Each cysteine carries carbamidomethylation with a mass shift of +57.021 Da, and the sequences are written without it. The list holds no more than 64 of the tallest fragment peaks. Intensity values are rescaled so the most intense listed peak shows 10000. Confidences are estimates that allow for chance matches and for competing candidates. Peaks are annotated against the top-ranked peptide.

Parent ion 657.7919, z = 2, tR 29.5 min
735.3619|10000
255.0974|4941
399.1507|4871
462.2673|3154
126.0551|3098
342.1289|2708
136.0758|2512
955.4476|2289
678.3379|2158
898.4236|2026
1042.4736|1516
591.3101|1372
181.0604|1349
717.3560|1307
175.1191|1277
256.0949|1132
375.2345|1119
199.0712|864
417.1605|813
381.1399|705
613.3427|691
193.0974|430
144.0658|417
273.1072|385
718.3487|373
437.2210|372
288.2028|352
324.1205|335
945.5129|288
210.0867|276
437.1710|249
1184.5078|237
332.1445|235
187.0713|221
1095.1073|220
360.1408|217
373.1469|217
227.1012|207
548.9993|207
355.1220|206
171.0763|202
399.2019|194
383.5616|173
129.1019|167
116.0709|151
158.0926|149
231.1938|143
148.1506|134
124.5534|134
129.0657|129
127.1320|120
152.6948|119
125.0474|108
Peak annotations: y1 +R 175.1191; y2 +L 288.2028; y3 +S 375.2345; y4 +S 462.2673; y5 +E 591.3101; y6 +S 678.3379; y7 +G 735.3619; y8 +Y 898.4236; y9 +G 955.4476; y10 +S 1042.4736; b1 +[Acetyl]-T 144.0658; b2 +E 273.1072; b3 +S 360.1408; b4 +G 417.1605; y1-NH3 158.0926; y7-H2O 717.3560; b2-H2O 255.0974; b3-H2O 342.1289; b4-H2O 399.1507; a1 116.0709; a3 332.1445; Y immonium 136.0758
Peptide call: [Acetyl]-TESGYGSESSLR - 99%
Calculated mass: 1313.5735 Da | Precursor error: -3.3 ppm | Intensity explained: 77% | Cleavages seen: 11 of 11 | Organism: Homo sapiens | Observed mass: 1313.569 Da

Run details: The material is from Homo sapiens. Proteolysis: trypsin. Fragmented using HCD.